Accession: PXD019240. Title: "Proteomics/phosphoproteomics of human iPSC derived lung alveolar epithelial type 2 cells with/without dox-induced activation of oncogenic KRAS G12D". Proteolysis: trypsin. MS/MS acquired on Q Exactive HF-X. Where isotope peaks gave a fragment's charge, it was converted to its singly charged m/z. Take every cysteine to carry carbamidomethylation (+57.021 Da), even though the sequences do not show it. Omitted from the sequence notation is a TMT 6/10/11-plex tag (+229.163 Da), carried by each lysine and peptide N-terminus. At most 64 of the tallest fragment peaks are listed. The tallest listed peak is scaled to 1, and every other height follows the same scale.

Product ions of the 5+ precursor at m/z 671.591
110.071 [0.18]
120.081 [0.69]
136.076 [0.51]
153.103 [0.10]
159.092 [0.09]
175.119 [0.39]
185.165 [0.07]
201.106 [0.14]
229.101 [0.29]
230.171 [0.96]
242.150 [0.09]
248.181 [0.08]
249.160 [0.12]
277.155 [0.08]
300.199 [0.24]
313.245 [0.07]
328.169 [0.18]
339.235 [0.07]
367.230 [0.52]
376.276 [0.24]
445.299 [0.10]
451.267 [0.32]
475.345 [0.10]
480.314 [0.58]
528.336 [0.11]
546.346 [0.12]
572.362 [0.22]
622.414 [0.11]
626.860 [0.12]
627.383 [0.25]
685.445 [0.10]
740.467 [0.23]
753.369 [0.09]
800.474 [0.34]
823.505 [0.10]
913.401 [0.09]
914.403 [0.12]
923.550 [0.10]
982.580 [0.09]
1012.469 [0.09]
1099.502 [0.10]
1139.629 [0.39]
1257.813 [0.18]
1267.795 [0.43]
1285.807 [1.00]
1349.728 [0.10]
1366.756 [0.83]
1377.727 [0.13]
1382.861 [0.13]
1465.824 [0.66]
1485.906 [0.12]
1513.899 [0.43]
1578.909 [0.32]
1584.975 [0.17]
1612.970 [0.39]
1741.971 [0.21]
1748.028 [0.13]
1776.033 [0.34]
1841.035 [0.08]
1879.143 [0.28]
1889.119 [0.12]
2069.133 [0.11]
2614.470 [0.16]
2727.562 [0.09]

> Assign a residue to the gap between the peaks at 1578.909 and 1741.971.
Measured gap 163.062 versus residue mass 163.063: a match to tyrosine (Y).

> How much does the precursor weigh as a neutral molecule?
Neutral mass: 3352.919 Da; formula: (m/z − 1.00728) × 5.

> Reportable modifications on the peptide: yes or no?
No.

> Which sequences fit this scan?
  HLFLTSKPMVYLVNLSEKDYIR, 0.99

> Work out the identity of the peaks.
H immonium at 110.07; F immonium at 120.08; Y immonium at 136.08; y1 at 175.12; internal PM-28 at 201.11; internal PM at 229.10; cleaved tag at 230.17; internal YL-28 at 249.16; internal YL at 277.16; internal PMV at 328.17; a1 at 339.24; b1 at 367.23; internal SK at 445.30; y3 at 451.27; b2 at 480.31; internal TSK-18 at 528.34; internal TSK at 546.35; y8^2+ at 626.86; b3 at 627.38; b4 at 740.47; b5-18 at 823.51; y5 at 923.55; y7 at 1139.63; a7 at 1257.81; b7-18 at 1267.80; b7 at 1285.81; y9-17 at 1349.73; y9 at 1366.76; b8 at 1382.86; y10 at 1465.82; a9 at 1485.91; b9 at 1513.90; y11 at 1578.91; a10 at 1584.98; b10 at 1612.97; y12 at 1741.97; a11 at 1748.03; b11 at 1776.03; y13 at 1841.04; b12 at 1889.12; y15 at 2069.13; y18 at 2614.47; y19 at 2727.56

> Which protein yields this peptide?
Obg-like ATPase 1 (OLA1, Q9NTK5), residues 217 to 238.

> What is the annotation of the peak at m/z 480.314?
The peak at m/z 480.314 comes from b2, that is, the first 2 residues (HL), charge 1+.